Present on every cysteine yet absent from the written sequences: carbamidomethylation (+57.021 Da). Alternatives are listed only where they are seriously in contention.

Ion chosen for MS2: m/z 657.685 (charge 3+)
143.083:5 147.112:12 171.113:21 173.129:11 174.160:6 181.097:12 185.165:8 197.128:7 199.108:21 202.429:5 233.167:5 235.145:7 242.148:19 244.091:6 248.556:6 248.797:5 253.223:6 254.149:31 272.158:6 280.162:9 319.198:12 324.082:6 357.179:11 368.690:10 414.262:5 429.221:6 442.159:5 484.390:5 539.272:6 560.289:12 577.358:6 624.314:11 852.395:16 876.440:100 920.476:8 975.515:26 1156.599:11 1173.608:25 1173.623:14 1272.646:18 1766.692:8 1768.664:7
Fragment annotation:
y1 147.112
internal GL 171.113
internal PT-18 181.097
internal VP 197.128
internal PT 199.108
internal GLA 242.148
internal ADG 244.091
b3-18 254.149
b3 272.158
y3 319.198
y9 876.440
y10 975.515
y12 1173.608
Call: ASLADGLAVPTVGGNSLETAK, probability 90%
Intensity explained: 55%
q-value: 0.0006
Source protein: L-serine deaminase (srdh-1, Q21080)
Protein positions: 322-342
Species: Caenorhabditis elegans
Order taken from the database: A1-L3, A4-V9, P10-T11, G13-E18, T19-A20

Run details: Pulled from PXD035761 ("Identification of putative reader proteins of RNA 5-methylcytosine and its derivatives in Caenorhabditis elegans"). Sampled organism(s): Caenorhabditis elegans. Whole-worm lysate pulldown with biotinylated modified RNA baits; TCEP reduction, iodoacetamide alkylation, Lys-C/trypsin digestion, C18 desalting; nano RP-LC (50 cm EASY-Spray C18, 4 h gradient) on Q Exactive, DDA top-15 HCD; MaxQuant, iBAQ. Sample conditions: material: whole worm lysate, RNA bait pulldown; time: gravid adult; medium: NGM plates with E. coli HB101. The proteins underwent trypsin digestion. Which instrument? Q Exactive. Fragments with a clear isotope pattern were recalculated as singly charged ions.